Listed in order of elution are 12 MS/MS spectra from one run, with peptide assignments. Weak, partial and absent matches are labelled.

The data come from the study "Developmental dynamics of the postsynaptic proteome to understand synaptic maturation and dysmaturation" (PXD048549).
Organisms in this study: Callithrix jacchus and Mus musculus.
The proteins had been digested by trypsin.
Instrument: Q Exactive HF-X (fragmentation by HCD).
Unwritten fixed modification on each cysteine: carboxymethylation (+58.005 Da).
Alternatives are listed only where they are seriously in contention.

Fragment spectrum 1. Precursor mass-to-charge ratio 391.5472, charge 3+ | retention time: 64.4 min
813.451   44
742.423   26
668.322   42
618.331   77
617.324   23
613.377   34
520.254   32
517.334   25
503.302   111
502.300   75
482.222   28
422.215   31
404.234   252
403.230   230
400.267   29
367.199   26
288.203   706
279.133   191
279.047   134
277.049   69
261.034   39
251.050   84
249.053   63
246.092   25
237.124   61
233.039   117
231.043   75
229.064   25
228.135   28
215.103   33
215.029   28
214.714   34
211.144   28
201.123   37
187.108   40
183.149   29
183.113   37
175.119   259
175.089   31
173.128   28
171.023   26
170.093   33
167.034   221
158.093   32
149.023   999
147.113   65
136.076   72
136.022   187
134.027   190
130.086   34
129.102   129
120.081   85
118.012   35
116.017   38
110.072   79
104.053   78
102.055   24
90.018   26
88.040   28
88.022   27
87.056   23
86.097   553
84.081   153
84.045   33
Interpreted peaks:
* 147.113 = y1 +K
* 400.267 = y3 +RP
* 613.377 = y5 +NV
* 742.423 = y6 +E
* 813.451 = y7 +A
* 228.135 = b2 +LN
* 129.102 = y1-H2O
* 130.086 = y1-NH3
* 84.045 = imm(E-H2O)
* 84.081 = imm(K-NH3)
* 86.097 = imm(L/I)
* 87.056 = imm(N)
* 102.055 = imm(E)
* 104.053 = imm(M)
Assignment: LNMAENVRPK with an M+1 precursor - 0.75

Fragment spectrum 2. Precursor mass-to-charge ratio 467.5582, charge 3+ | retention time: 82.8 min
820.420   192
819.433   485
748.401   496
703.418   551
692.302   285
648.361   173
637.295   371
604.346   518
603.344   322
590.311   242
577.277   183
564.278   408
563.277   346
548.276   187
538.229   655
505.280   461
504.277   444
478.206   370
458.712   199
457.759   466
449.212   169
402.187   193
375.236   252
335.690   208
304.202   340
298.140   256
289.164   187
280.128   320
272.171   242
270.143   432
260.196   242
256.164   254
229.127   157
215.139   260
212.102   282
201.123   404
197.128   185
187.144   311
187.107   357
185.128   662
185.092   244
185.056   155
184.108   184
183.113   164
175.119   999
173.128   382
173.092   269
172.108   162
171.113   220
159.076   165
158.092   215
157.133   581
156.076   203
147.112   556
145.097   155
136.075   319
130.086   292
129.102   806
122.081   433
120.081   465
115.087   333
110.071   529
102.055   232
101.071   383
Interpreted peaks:
* 175.119 = y1 +R
* 478.206 = y4 +ACA
* 577.277 = y5 +V
* 692.302 = y6 +D
* 289.164 = b5++
* 158.092 = y1-NH3
* 229.127 = y2-NH3
* 110.071 = imm(H)
Assignment: SHRVPMDVACAR with an M+1 precursor - 0.85

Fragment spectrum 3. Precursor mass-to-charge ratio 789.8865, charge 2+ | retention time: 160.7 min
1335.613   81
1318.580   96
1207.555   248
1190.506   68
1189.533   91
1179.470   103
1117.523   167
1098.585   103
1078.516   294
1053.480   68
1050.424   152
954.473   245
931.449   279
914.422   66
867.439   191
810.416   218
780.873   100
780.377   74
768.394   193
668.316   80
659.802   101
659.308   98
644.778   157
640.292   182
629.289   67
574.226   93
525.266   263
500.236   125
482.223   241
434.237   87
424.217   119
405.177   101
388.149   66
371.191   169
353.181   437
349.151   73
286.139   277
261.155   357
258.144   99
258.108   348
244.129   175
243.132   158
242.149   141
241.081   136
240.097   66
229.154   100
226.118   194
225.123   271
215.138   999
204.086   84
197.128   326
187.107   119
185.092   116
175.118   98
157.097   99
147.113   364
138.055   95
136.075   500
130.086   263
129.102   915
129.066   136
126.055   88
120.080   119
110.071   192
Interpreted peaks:
* 147.113 = y1 +K
* 261.155 = y2 +N
* 424.217 = y3 +Y
* 525.266 = y4 +T
* 640.292 = y5 +D
* 768.394 = y6 +K
* 931.449 = y7 +Y
* 1078.516 = y8 +F
* 1207.555 = y9 +E
* 1335.613 = y10 +Q
* 668.316 = y10++
* 243.132 = b2 +EI
* 371.191 = b3 +Q
* 500.236 = b4 +E
* 1053.480 = b8
* 659.308 = b10++ +TY
* 129.102 = y1-H2O
* 130.086 = y1-NH3
* 244.129 = y2-NH3
* 914.422 = y7-NH3
* 1189.533 = y9-H2O
* 1318.580 = y10-NH3
* 659.802 = y10-NH3++
* 225.123 = b2-H2O
* 353.181 = b3-H2O
* 482.223 = b4-H2O
* 629.289 = b5-H2O
* 215.138 = a2
* 780.377 = prec-H2O++
* 780.873 = prec-NH3++
* 240.097 = internal-QE-H2O
* 242.149 = internal-IQ
* 258.108 = internal-QE
* 405.177 = internal-QEF
* 120.080 = imm(F)
* 136.075 = imm(Y)
Assignment: EIQEFYKDTYNK with an M+1 precursor - 0.90

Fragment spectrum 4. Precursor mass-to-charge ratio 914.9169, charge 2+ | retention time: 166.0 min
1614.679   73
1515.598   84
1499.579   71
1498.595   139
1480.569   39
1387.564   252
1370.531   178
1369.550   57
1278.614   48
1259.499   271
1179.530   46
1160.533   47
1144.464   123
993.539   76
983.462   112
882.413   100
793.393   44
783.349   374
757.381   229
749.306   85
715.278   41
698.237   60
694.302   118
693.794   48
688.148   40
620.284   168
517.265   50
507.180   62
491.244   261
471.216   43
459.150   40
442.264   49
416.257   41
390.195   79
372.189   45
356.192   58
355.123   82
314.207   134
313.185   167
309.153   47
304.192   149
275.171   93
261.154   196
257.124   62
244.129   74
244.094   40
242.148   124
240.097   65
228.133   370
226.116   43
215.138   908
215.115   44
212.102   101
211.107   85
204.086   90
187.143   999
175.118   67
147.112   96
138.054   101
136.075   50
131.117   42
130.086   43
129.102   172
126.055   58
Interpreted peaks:
* 147.112 = y1 +K
* 261.154 = y2 +N
* 390.195 = y3 +E
* 491.244 = y4 +T
* 620.284 = y5 +E
* 783.349 = y6 +Y
* 882.413 = y7 +V
* 983.462 = y8 +T
* 1144.464 = y9 +C
* 1259.499 = y10 +D
* 1387.564 = y11 +Q
* 1515.598 = y12 +Q
* 1614.679 = y13 +V
* 215.138 = b2 +TI
* 314.207 = b3 +V
* 442.264 = b4 +Q
* 129.102 = y1-H2O
* 130.086 = y1-NH3
* 244.129 = y2-NH3
* 372.189 = y3-H2O
* 1369.550 = y11-H2O
* 1370.531 = y11-NH3
* 1498.595 = y12-NH3
* 749.306 = y12-H2O++
* 187.143 = a2
* 228.133 = internal-VQ
* 257.124 = internal-QQ
* 356.192 = internal-VQQ
* 471.216 = internal-VQQD
* 136.075 = imm(Y)
Assignment: TIVQQDCTVYETENK - 0.99

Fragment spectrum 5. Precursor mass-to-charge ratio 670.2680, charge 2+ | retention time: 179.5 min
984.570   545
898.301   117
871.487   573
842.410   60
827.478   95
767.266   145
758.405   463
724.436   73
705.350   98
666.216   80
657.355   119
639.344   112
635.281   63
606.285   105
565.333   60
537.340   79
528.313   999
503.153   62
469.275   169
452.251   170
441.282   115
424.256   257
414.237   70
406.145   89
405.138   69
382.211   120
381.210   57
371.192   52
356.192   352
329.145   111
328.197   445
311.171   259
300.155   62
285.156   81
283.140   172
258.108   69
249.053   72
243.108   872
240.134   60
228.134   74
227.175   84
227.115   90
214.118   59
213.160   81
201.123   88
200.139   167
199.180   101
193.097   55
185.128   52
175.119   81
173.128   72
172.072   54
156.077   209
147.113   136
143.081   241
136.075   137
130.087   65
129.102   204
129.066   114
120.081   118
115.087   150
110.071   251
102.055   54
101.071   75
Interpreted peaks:
* 156.077 = y1 +H
* 227.115 = y2 +A
* 503.153 = y4 +CD
* 666.216 = y5 +Y
* 767.266 = y6 +T
* 898.301 = y7 +M
* 143.081 = b2 +AA
* 214.118 = b3 +A
* 329.145 = b4 +D
* 115.087 = a2
* 110.071 = imm(H)
* 136.075 = imm(Y)
Assignment: AAADLMTYCDAH - 0.98

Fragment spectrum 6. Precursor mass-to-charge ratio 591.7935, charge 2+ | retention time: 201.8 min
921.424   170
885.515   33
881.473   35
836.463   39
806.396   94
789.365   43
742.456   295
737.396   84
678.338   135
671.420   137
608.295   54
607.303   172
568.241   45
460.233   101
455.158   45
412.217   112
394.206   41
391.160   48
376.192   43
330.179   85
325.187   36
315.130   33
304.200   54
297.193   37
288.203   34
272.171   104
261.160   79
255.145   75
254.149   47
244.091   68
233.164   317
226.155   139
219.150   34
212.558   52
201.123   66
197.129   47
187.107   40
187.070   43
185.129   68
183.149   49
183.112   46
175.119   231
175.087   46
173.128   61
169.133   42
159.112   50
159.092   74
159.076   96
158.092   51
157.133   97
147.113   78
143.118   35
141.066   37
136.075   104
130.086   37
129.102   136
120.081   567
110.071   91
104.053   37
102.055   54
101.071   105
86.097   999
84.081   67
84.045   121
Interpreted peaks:
* 175.119 = y1 +R
* 272.171 = y2 +P
* 460.233 = y4 +GM
* 607.303 = y5 +F
* 678.338 = y6 +A
* 806.396 = y7 +Q
* 921.424 = y8 +D
* 261.160 = b2 +LF
* 158.092 = y1-NH3
* 255.145 = y2-NH3
* 789.365 = y7-NH3
* 233.164 = a2
* 244.091 = internal-DQ
* 315.130 = internal-DQA
* 391.160 = internal-FDQ
* 84.045 = imm(Q-NH3)
* 86.097 = imm(L/I)
* 101.071 = imm(Q)
* 104.053 = imm(M)
* 120.081 = imm(F)
Assignment: LFDQAFGMPR with an M+1 precursor - 0.99

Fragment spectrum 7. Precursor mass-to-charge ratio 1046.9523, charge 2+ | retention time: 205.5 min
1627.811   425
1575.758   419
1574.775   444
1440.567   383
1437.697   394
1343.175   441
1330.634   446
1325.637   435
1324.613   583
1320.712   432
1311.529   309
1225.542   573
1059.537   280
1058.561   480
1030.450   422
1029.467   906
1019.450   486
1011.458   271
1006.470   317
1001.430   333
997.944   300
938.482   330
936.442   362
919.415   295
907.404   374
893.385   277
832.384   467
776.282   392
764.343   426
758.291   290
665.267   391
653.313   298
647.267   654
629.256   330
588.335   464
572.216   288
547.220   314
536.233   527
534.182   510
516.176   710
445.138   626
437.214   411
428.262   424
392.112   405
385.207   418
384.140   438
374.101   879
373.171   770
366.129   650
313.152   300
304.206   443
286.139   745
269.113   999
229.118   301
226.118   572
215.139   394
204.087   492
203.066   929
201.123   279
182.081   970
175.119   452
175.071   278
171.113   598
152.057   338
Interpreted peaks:
* 182.081 = y1 +Y
* 269.113 = y2 +S
* 384.140 = y3 +D
* 653.313 = y6 +VGI
* 392.112 = b3 +EDM(ox)
* 534.182 = b5 +AA
* 647.267 = b6 +L
* 1311.529 = b11
* 1440.567 = b12 +E
* 366.129 = y3-H2O
* 536.233 = y5-H2O
* 764.343 = y7-H2O
* 893.385 = y8-H2O
* 374.101 = b3-H2O
* 445.138 = b4-H2O
* 516.176 = b5-H2O
* 629.256 = b6-H2O
* 1001.430 = b9-H2O
* 286.139 = internal-EVG
* 373.171 = internal-EKD
* 385.207 = internal-AALE
Assignment: EDM(ox)AALEKDYEEVGIDSY - 0.99

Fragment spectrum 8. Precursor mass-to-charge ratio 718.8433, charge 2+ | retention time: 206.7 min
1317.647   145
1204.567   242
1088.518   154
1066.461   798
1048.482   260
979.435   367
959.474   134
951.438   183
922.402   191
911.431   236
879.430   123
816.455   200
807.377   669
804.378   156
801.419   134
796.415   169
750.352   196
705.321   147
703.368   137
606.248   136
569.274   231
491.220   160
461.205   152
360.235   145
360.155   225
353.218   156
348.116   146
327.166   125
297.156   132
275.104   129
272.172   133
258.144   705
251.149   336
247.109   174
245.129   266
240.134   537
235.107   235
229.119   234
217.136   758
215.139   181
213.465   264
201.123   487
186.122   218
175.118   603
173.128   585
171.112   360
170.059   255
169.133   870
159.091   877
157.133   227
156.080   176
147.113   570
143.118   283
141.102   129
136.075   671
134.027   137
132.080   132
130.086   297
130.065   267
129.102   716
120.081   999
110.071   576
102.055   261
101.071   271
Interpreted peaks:
* 175.118 = y1 +R
* 750.352 = y6
* 807.377 = y7 +G
* 922.402 = y8 +N(deam)
* 979.435 = y9 +G
* 1066.461 = y10 +S
* 171.112 = b2 +GL
* 258.144 = b3 +S
* 240.134 = b3-H2O
* 353.218 = b4-H2O
* 143.118 = a2
* 120.081 = imm(F)
Assignment: GLSISGN(deam)GPCLGFR - 0.99

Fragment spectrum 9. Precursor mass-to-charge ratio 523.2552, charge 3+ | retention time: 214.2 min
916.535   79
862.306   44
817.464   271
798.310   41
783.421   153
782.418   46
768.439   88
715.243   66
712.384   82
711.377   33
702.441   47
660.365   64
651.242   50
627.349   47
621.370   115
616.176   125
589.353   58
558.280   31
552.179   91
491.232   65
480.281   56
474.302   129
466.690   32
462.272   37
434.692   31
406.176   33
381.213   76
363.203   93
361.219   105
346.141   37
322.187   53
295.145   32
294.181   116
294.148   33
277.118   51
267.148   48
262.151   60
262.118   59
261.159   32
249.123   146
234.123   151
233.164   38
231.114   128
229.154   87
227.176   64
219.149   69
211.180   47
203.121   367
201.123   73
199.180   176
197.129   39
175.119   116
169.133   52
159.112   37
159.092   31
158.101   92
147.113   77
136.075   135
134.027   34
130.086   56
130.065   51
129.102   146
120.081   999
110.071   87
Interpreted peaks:
* 147.113 = y1 +K
* 294.148 = y2 +M(ox)
* 616.176 = y4 +CC
* 715.243 = y5 +V
* 862.306 = y6 +F
* 227.176 = b2 +IL
* 129.102 = y1-H2O
* 130.086 = y1-NH3
* 277.118 = y2-NH3
* 552.179 = y4-CH4SO
* 651.242 = y5-CH4SO
* 798.310 = y6-CH4SO
* 199.180 = a2
* 294.181 = internal-PPV
* 381.213 = internal-PPVS
* 480.281 = internal-PPVSV
* 627.349 = internal-PPVSVF
* 120.081 = imm(F)
Assignment: ILPPVSVFVCCM(ox)K - 0.80

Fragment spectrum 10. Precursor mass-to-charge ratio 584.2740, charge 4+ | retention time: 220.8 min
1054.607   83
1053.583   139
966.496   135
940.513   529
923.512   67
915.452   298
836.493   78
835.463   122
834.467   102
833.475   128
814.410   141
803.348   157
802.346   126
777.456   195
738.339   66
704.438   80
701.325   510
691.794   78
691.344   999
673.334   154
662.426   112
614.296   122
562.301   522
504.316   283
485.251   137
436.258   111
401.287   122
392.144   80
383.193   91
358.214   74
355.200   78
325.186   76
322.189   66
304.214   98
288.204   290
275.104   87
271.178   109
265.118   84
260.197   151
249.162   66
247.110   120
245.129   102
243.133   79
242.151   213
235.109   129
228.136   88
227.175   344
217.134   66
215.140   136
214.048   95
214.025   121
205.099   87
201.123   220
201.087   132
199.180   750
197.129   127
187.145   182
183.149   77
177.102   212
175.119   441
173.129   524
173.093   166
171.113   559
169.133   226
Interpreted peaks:
* 175.119 = y1 +R
* 288.204 = y2 +L
* 401.287 = y3 +I
* 562.301 = y4 +C
* 691.344 = y5 +E
* 201.087 = b2 +AE
* 691.794 = b11++
* 271.178 = y2-NH3
* 673.334 = y5-H2O
* 173.093 = a2
Assignment: AEKECKIEYDDFIECILR with an M+1 precursor - 0.90

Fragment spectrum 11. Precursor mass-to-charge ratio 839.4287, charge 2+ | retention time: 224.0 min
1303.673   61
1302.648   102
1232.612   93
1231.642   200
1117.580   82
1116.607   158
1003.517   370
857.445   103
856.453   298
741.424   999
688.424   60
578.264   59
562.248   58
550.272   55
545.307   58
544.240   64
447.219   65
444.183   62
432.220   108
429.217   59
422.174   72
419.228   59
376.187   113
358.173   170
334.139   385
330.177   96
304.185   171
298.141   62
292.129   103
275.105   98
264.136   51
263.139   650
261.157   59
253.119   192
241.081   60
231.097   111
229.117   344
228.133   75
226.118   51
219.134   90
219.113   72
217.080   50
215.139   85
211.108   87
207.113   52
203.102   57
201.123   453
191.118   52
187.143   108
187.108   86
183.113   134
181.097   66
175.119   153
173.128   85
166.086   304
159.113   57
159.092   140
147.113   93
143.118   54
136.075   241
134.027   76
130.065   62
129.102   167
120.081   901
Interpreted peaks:
* 175.119 = y1 +R
* 432.220 = y3 +QE
* 545.307 = y4 +I
* 741.424 = y6 +PV
* 856.453 = y7 +D
* 1003.517 = y8 +F
* 1116.607 = y9 +L
* 1231.642 = y10 +D
* 1302.648 = y11 +A
* 229.117 = b2 +EV
* 376.187 = b3 +F
* 447.219 = b4 +A
* 562.248 = b5 +D
* 211.108 = b2-H2O
* 358.173 = b3-H2O
* 429.217 = b4-H2O
* 544.240 = b5-H2O
* 201.123 = a2
* 419.228 = a4
* 191.118 = internal-FA-CO
* 219.113 = internal-FA
* 334.139 = internal-FAD
* 120.081 = imm(F)
Assignment: EVFADLFDPVIQER - 0.99

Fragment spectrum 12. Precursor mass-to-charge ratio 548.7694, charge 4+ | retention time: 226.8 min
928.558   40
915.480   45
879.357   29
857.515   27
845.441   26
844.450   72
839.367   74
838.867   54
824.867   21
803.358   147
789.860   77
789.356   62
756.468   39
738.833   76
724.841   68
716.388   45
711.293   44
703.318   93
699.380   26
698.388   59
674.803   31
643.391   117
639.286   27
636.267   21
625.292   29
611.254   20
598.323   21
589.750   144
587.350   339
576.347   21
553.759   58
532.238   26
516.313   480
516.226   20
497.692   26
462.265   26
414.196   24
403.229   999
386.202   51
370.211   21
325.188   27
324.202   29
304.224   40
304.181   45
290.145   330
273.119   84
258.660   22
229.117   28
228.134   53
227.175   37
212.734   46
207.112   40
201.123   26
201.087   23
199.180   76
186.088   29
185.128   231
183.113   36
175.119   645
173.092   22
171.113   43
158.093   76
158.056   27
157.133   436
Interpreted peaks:
* 175.119 = y1 +R
* 290.145 = y2 +D
* 403.229 = y3 +L
* 516.313 = y4 +L
* 258.660 = y4++
* 587.350 = y5 +A
* 716.388 = y6 +E
* 844.450 = y8 +GA
* 915.480 = y9 +A
* 185.128 = b2 +AL
* 636.267 = b6
* 158.093 = y1-NH3
* 273.119 = y2-NH3
* 386.202 = y3-NH3
* 698.388 = y6-H2O
* 157.133 = a2
* 171.113 = internal-VA
* 173.092 = internal-AE-CO
* 186.088 = internal-NA
* 199.180 = internal-LI-CO
* 201.087 = internal-AE
* 201.123 = internal-LD-CO
* 227.175 = internal-LI
* 228.134 = internal-IN
* 229.117 = internal-LD
* 414.196 = internal-LAND
Assignment: ALINADELANDVAGAEALLDR plus a calcium ion in place of two protons (+37.947 Da), site not determined - 0.90